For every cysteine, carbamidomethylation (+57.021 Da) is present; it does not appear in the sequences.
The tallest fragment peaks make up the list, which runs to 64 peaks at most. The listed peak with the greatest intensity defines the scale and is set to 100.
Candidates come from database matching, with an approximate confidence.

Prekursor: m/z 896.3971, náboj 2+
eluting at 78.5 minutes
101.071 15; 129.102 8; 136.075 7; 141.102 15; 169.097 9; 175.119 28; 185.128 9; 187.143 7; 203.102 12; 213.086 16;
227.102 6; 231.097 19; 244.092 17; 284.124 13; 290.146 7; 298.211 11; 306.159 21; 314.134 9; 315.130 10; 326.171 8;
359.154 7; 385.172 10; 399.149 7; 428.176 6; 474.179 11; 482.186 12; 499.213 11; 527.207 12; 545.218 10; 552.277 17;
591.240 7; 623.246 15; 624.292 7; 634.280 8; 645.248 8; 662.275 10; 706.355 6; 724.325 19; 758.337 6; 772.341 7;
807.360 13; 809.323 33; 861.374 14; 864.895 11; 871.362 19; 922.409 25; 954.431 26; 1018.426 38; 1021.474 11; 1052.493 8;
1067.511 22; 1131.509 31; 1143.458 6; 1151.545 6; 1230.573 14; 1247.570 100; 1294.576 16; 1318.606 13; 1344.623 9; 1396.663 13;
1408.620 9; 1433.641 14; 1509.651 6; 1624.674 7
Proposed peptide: TEQDAPEVIWSDDMR (prob. 99%)
Chemical formula: C75H114N20O29S
Calculated monoisotopic mass: 1790.7781 Da
Explained intensity: 50%
Bonds covered: 10 of 14
Residues the ladder does not order: T1-E2, P6-E7, S11-D13
Annotated peaks: imm. Q = 101.071, internal-AP-CO = 141.102, internal-AP = 169.097, y1 = 175.119, a2 = 203.102, b2-H2O = 213.086, internal-PE = 227.102, b2 = 231.097, internal-QD = 244.092, internal-DAP = 284.124, y2 = 306.159, internal-QDA = 315.130, internal-PEV = 326.171, b3 = 359.154, b4 = 474.179, b5-H2O = 527.207, b5 = 545.218, y5 = 623.246, y10^2 = 624.292, y13-H2O^2 = 772.341, y6 = 809.323, y7 = 922.409, y8 = 1021.474, y10 = 1247.570, y11 = 1318.606, y12 = 1433.641

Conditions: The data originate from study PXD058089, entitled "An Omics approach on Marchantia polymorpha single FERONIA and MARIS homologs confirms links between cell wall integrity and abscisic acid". The biological material was derived from Marchantia polymorpha. Recorded for this sample: run type: fraction series; material: thallus with rhizoids; pooled conditions: Tak-1, Tak-2, Mpfer-1, Mpmri-1; extract: strong cation exchange fractionation; fraction: SCX fraction 5. Protease: trypsin. Instrument: Q Exactive Plus, HCD.